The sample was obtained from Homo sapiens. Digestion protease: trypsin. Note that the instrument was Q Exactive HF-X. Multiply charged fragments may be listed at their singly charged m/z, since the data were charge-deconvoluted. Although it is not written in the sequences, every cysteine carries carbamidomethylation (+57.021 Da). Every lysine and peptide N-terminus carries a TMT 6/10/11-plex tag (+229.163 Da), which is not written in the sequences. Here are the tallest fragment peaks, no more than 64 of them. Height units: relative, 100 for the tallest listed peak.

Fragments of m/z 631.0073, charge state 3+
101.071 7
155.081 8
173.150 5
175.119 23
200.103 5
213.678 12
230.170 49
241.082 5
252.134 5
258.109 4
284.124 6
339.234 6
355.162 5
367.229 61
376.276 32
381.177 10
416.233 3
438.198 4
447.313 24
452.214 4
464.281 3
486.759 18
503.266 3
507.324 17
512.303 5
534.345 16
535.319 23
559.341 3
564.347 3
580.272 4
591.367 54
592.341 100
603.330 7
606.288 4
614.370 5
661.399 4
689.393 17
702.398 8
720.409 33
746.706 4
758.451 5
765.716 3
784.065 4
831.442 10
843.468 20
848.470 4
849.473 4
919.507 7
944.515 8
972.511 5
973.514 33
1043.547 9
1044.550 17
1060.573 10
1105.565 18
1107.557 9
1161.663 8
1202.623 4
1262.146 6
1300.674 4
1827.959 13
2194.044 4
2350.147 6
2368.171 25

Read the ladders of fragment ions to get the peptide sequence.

With m/z 631.0073 and charge 3+, the precursor has a neutral mass of 1890.000 Da.

y ladder (C-terminus first), start = water + proton (19.018):
y1 376.276: +357.258 = K(+229.16)
y2 447.313: +71.037 = A
y3 534.345: +87.032 = S
y4 591.367: +57.022 = G
y5 720.409: +129.042 = E
y6 848.470: +128.061 = Q
y7 919.507: +71.037 = A
y9 1105.565: +186.058 = a mass that would fit A + D, or E + G
y10 1202.623: +97.058 = P
Subtracting the last y ion from MH+: 688.38 = residues not identified by this step

The b ladder begins at 1.007 (a proton) and is read from the N-terminus:
b1 367.229: +366.222 = H with the terminal +229.16
b2 464.281: +97.052 = P
b3 535.319: +71.038 = A
b4 592.341: +57.022 = G
b5 689.393: +97.052 = P
b7 843.468: +154.075 = a mass that would fit G + P
b8 972.511: +129.043 = E
b9 1043.547: +71.036 = A

Between the cleavages of b 843.468 and y 1105.565, by the precursor mass: 57.02 = G

With a calculated mass of 1890.000 Da, HPAGPPGEAQEGSAK is the matched peptide.

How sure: 99%
Matched peaks:
- imm Q, 101.071
- internal-GP, 155.081
- internal-AQ, 200.103
- tag ion, 230.170
- internal-GPP, 252.134
- internal-QE, 258.109
- internal-PGE, 284.124
- a1, 339.234
- internal-PGEA, 355.162
- b1, 367.229
- y1, 376.276
- internal-PPGE, 381.177
- y2, 447.313
- internal-PPGEA, 452.214
- b2, 464.281
- b8++, 486.759
- a3, 507.324
- y3, 534.345
- b3, 535.319
- a4, 564.347
- internal-PPGEAQ, 580.272
- y4, 591.367
- b4, 592.341
- a5, 661.399
- b5, 689.393
- y5-H2O, 702.398
- y5, 720.409
- y6-NH3, 831.442
- b7, 843.468
- y6, 848.470
- y7, 919.507
- a8, 944.515
- b8, 972.511
- b9, 1043.547
- y9, 1105.565
- y10, 1202.623